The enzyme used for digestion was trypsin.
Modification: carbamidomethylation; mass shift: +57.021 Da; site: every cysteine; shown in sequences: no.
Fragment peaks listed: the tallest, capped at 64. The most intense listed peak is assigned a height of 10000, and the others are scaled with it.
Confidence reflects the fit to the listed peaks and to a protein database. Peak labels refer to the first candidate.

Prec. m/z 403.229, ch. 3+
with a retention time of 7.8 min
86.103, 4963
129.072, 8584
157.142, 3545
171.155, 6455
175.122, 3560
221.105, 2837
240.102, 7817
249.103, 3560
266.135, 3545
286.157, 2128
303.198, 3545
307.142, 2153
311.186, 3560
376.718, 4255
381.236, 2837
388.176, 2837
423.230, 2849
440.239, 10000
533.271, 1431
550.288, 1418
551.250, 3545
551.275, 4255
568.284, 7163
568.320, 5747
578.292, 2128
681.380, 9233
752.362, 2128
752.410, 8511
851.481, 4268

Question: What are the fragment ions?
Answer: y1 +R at 175.122, y3 +HQ at 440.239, y4 +Q at 568.284, y5 +L at 681.380, y6 +A at 752.410, y6++ at 376.718, y7 +V at 851.481, y4-H2O at 550.288, y4-NH3 at 551.275, b2-H2O at 240.102

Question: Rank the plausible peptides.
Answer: EQVVALQHQR
Conf.: 99%

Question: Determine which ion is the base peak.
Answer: The peak at m/z 440.239 is the ion y3, which here means the last 3 residues (HQR), charge 1+.

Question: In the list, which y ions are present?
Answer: y1, y3, y4, y5, y6 and y7.